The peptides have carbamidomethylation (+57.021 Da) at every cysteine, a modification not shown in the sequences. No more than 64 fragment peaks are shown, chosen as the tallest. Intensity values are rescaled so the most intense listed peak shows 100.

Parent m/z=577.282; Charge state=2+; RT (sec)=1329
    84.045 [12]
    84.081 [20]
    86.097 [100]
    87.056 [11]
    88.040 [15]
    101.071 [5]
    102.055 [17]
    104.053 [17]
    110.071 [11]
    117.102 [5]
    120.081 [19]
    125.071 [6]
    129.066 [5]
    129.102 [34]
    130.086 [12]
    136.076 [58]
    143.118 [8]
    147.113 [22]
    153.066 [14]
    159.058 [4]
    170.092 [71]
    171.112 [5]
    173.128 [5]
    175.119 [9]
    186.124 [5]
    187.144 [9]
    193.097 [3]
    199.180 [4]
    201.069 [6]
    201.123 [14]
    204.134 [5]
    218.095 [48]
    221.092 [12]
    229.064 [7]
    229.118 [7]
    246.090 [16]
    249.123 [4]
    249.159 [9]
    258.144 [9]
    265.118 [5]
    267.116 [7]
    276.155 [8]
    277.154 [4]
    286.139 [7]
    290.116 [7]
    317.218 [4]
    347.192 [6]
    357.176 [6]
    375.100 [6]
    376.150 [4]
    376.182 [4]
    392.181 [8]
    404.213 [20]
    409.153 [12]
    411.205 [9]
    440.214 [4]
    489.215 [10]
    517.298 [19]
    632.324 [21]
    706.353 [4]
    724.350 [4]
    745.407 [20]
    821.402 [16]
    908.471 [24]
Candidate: NMYIDIGAEK (very high)
Chemical formula: C50H80N12O17S; Calculated monoisotopic mass: 1152.5485 Da; Explained intensity: 69%; Taxon: Acetivibrio thermocellus; Measured neutral mass: 1152.549 Da; Order not fixed by the main ion series: N1-M2
Explained peaks:
147.113,y1
276.155,y2
347.192,y3
404.213,y4
517.298,y5
632.324,y6
745.407,y7
908.471,y8
246.090,b2
409.153,b3
129.102,y1-H2O
130.086,y1-NH3
258.144,y2-H2O
229.064,b2-NH3
87.056,a1
218.095,a2
101.071,internal-GA-CO
129.066,internal-GA
143.118,internal-IG-CO
171.112,internal-IG
201.123,internal-ID-CO
229.118,internal-ID
249.159,internal-YI-CO
277.154,internal-YI
286.139,internal-DIG
357.176,internal-DIGA
392.181,internal-YID
84.045,imm(E-H2O)
84.081,imm(K-NH3)
86.097,imm(L/I)
88.040,imm(D)
102.055,imm(E)
104.053,imm(M)
136.076,imm(Y)

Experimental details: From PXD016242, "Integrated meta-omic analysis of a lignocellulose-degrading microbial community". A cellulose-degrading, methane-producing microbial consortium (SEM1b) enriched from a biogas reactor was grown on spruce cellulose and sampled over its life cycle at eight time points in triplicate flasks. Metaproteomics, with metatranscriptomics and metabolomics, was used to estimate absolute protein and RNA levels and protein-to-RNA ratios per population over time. Experimental condition: organism: SEM1b microbial consortium (Ruminiclostridium thermocellum, Coprothermobacter proteolyticus, Methanothermobacter thermautotrophicus and others); material: cells from culture; medium: spruce cellulose medium; time: 13 h. Proteolysis: trypsin. Mass spectrometer Q Exactive, fragmentation HCD.